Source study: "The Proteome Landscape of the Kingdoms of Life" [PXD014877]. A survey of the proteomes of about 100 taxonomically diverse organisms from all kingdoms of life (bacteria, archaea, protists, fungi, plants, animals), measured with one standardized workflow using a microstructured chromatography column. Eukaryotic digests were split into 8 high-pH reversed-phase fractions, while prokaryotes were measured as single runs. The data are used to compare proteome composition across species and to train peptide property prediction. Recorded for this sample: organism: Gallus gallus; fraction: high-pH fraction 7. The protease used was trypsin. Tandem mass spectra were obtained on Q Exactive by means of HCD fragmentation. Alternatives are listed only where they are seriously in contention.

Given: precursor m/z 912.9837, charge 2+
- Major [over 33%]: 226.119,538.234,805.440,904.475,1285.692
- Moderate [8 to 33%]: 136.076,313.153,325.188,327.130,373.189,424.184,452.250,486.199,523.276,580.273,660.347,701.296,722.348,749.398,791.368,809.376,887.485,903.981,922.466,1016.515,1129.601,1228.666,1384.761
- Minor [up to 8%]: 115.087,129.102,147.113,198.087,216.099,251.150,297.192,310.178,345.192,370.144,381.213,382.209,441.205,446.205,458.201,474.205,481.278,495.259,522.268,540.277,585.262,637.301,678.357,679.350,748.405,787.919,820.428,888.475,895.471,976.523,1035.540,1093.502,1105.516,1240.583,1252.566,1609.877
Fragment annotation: y1+ +K (147.11), y2+ +Y (310.18), y3+ +A (381.21), y4+ +A (452.25), y6+ +HA (660.35), y8+ +NL (887.49), y9+ +E (1016.52), y10+ +L (1129.60), y11+ +V (1228.67), y12+ +G (1285.69), y13+ +V (1384.76), y15+ +PQ (1609.88), y15++ (805.44), b2+ +QS (216.10), b3+ +P (313.15), b4+ +Q (441.21), b5+ +V (540.28), y1-H2O+ (129.10), y14-NH3++ (748.41), b2-H2O+ (198.09), b4-NH3+ (424.18), b5-H2O+ (522.27), b6-NH3+ (580.27), b7-H2O+ (678.36), b7-NH3+ (679.35), b15-H2O++ (749.40), precursor-H2O++ (903.98), precursor-NH3++ (904.48), int(PQ) (226.12), int(LH) (251.15), int(PQV) (325.19), int(PQVG) (382.21), int(PQVGV) (481.28), imm(Y) (136.08)
Assignment: QSPQVGVLENLHAAAYK
Assignment confidence: confident
Lower-ranked matches: -
Modifications: none
Molecular formula: C81H129N23O25
Calculated mass: 1823.9530 Da
Explained intensity: 60%
Backbone bonds with an ion: 13 of 16
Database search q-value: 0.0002
Termini: one end was not made by the enzyme
Residues whose order the peaks leave open: Q1-S2, N10-L11, H12-A13